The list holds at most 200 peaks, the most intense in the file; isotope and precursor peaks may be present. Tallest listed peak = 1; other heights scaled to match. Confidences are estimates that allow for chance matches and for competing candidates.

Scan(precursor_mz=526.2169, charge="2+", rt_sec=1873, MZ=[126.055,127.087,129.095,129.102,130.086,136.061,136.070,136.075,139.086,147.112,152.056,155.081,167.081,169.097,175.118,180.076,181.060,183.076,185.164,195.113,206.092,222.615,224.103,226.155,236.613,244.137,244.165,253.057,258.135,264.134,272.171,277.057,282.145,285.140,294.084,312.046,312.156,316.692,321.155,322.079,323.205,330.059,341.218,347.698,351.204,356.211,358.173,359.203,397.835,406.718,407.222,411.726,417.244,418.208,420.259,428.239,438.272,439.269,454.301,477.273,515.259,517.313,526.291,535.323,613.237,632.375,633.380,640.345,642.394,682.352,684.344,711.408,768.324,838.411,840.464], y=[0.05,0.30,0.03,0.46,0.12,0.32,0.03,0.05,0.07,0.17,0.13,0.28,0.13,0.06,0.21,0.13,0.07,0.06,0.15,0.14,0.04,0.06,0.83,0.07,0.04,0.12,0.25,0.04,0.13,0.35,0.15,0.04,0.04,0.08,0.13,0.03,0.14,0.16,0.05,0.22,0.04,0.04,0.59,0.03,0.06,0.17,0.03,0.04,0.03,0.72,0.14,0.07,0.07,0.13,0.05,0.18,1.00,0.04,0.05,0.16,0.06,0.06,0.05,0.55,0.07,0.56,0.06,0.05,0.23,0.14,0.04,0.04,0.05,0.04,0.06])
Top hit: T[Phospho]AS[Phospho]PPPPPK, very strong, 99%
Modified residues: phosphorylation on T1 and phosphorylation on S3
Calculated monoisotopic mass: 1050.4188 Da
Error: +0.4 ppm
Matched intensity: 41%
Bonds covered: 7 of 8
From protein: Serine/arginine repetitive matrix protein 1 (Srrm1, Q52KI8)
Residues: 633-641
Organism: Mus musculus
Observed mass: 1050.419 Da
Order not shown by the fragments: T1-A2
Fragment ions: [(147.112, "y1"), (244.165, "y2"), (341.218, "y3"), (438.272, "y4"), (535.323, "y5"), (632.375, "y6"), (316.692, "y6^2"), (253.057, "b2"), (129.102, "y1-H2O"), (130.086, "y1-NH3"), (226.155, "y2-H2O"), (323.205, "y3-H2O"), (420.259, "y4-H2O"), (351.204, "y7-H3PO4^2"), (155.081, "b2-H3PO4"), (322.079, "b3-H3PO4"), (613.237, "b6-H3PO4"), (633.380, "y6 M+1")]

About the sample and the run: The biological source of the sample is Mus musculus. Sample details: extract: phosphopeptides (titanium dioxide enrichment). Proteins were proteolysed with trypsin. Acquired on Q Exactive.